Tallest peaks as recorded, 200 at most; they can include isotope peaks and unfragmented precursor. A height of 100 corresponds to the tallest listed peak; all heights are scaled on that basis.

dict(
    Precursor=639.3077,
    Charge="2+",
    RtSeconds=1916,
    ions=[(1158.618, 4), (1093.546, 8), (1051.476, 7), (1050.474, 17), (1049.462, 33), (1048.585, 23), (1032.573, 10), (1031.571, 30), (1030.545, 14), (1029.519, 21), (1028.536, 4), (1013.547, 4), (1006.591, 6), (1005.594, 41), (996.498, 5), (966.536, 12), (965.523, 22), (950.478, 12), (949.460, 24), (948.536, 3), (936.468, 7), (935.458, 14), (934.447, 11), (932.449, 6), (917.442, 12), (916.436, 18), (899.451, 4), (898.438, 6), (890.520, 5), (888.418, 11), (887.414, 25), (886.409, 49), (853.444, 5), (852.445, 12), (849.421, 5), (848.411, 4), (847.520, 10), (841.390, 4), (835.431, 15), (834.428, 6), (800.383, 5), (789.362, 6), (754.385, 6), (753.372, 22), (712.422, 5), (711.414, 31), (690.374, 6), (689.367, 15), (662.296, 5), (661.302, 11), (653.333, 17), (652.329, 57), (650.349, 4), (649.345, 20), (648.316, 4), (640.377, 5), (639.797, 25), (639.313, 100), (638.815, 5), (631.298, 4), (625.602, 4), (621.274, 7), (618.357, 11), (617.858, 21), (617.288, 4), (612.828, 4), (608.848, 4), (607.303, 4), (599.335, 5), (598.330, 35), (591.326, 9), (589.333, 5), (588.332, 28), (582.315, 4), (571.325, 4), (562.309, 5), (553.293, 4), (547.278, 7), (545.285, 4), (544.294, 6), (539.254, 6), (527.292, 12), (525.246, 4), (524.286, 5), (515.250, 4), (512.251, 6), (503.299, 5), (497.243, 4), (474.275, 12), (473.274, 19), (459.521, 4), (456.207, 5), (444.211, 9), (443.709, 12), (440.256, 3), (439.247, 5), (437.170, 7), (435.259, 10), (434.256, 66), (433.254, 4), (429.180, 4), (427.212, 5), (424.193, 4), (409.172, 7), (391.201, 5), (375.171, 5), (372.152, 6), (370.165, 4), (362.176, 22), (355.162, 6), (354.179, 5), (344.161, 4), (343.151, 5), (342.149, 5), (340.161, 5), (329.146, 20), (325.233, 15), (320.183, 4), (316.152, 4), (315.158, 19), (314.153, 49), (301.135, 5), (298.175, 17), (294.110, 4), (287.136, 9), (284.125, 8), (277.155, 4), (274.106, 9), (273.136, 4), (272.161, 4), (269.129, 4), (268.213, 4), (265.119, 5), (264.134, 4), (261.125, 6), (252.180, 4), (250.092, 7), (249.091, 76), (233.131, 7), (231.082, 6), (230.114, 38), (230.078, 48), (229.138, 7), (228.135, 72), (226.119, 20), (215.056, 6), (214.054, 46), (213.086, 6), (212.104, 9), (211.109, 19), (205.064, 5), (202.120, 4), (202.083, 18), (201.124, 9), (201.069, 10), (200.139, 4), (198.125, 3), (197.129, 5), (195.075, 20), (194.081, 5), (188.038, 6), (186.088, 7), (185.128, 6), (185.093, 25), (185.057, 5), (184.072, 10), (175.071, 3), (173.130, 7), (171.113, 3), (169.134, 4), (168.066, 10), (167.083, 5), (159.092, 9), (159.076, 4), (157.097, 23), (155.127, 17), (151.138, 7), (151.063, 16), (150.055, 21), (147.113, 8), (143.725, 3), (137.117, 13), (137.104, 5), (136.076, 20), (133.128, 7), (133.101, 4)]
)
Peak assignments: 151.138 y1 +K[Label:2H(4)] | 434.256 y4 +PGE | 562.309 y5 +Q | 649.345 y6 +S | 835.431 y7 +W | 949.460 y8 +N | 230.078 b2 +ND | 329.146 b3 +V | 133.128 y1-H2O | 545.285 y5-NH3 | 932.449 y8-NH3 | 202.083 a2 | 159.092 immonium W | 231.082 b2 isotope | 435.259 y4 isotope | 650.349 y6 isotope
Putative peptide: NDVNWSQPGEK[Label:2H(4)]
Estimated confidence: 0.99
Runners-up: -
Mods: a SILAC label on K11
Precursor error: +1.8 ppm
Explained intensity: 12%
Cleavages seen: 7 of 10
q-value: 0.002
Order taken from the database: N1-D2, P8-E10

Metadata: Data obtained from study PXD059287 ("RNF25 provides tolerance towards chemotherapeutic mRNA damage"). The sample was obtained from Homo sapiens. Recorded for this sample: strain: HAP1; material: cells; dose: 5 µM; time: 4 hours; extract: diGly (ubiquitin remnant) peptide enrichment. Proteins were cut into peptides with trypsin. Precursors were fragmented using HCD; instrument: Q Exactive Plus.